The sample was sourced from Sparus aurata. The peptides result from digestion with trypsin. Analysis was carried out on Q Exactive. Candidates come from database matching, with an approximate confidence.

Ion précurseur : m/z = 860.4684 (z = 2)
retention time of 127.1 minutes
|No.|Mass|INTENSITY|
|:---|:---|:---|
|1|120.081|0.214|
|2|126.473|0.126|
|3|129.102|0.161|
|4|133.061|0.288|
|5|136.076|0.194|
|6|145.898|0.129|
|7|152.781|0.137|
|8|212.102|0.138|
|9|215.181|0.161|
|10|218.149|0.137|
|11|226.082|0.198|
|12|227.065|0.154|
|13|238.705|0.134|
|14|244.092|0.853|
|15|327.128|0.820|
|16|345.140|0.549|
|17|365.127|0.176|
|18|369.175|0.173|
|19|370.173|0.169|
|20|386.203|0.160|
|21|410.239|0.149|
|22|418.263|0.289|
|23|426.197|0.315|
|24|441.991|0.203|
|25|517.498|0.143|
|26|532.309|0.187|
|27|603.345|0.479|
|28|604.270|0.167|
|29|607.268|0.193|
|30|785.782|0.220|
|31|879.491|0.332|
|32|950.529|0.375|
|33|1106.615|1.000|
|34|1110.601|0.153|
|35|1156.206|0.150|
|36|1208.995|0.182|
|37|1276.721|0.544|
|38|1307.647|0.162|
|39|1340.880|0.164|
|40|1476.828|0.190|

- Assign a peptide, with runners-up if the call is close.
  DQTVGLGVAYIANSIAK, near certain

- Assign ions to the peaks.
  129.10 (y1-H2O) | 136.08 (Y immonium) | 218.15 (y2) | 226.08 (b2-H2O) | 227.07 (b2-NH3) | 244.09 (b2) | 327.13 (b3-H2O) | 345.14 (b3) | 386.20 (QTVG internal) | 418.26 (y4) | 426.20 (b4-H2O) | 532.31 (y5) | 603.35 (y6) | 879.49 (y8) | 950.53 (y9) | 1106.62 (y11) | 1276.72 (y13) | 1476.83 (y15)

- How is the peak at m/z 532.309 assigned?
  The peak at m/z 532.309 is assigned to y5, which represents the last 5 residues (NSIAK), charge 1+.

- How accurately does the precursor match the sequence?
  The deviation from the calculated m/z of 860.4674 is +1.1 ppm.